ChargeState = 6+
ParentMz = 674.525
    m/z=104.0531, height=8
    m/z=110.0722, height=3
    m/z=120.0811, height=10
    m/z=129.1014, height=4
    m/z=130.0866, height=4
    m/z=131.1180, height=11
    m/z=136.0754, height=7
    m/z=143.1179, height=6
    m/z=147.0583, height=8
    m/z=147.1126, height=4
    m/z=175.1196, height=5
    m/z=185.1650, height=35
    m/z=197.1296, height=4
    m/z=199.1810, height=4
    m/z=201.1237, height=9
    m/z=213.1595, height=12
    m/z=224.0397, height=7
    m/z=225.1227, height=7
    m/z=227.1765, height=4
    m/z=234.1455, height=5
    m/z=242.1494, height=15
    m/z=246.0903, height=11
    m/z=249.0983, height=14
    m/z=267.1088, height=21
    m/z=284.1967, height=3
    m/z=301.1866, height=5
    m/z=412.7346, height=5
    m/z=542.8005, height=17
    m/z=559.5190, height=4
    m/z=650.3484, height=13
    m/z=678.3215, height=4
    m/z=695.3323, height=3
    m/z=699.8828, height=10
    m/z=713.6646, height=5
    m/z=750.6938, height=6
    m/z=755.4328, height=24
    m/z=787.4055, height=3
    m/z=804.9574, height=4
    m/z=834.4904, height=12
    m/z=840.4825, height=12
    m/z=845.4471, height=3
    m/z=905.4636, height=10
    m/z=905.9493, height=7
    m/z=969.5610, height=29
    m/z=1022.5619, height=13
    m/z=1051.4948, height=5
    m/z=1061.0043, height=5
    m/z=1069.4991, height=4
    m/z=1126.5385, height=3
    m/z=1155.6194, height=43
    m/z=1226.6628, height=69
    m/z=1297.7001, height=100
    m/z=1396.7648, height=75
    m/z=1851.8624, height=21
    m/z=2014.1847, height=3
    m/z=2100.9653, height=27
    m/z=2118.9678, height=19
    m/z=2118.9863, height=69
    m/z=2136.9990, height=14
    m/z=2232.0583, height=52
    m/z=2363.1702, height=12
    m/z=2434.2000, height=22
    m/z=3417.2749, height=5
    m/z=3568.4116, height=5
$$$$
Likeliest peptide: EHPVVINSIASHHGDEEPTSIIAVLVAAADALSAARPGAR 0.90
Mods: none
Chemical formula: C175H285N53O57
Monoisotopic mass: 4041.1032 Da
Matched intensity: 73%
Protein match: Ribonuclease Y (rny, O31774)
Protein positions: 395-434
Precursor neutral mass: 4041.106 Da
Fragment matches: imm(H) at 110.0722, y(1) at 175.1196, internal VI-28 at 185.1650, internal PV at 197.1296, internal II-28 at 199.1810, internal SI at 201.1237, internal VI at 213.1595, internal II at 227.1765, internal VAA at 242.1494, b(2)-18 at 249.0983, b(2) at 267.1088, internal IAV at 284.1967, y(11)^2 at 542.8005, b(21)^3 at 750.6938, y(16)^2 at 755.4328, y(17)^2 at 804.9574, y(18)^2 at 840.4825, y(10) at 969.5610, y(12) at 1155.6194, y(13) at 1226.6628, y(14) at 1297.7001, y(15) at 1396.7648, b(17) at 1851.8624, b(20)-18 at 2118.9863, b(20) at 2136.9990, b(21)-18 at 2232.0583, b(22) at 2363.1702, b(23) at 2434.2000

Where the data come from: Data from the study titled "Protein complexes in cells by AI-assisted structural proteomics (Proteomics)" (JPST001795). The sample was taken from Bacillus subtilis subsp. subtilis str. 168. In-cell crosslinking mass spectrometry (DSSO crosslinker) and co-fractionation mass spectrometry were combined to identify protein–protein interactions in Bacillus subtilis 168. The interactions were then modelled with AlphaFold-Multimer. A whole-cell label-free proteome of untreated cells was used to estimate protein abundance. Sample details: strain: 168. Digested with trypsin. Spectrometer: Q Exactive.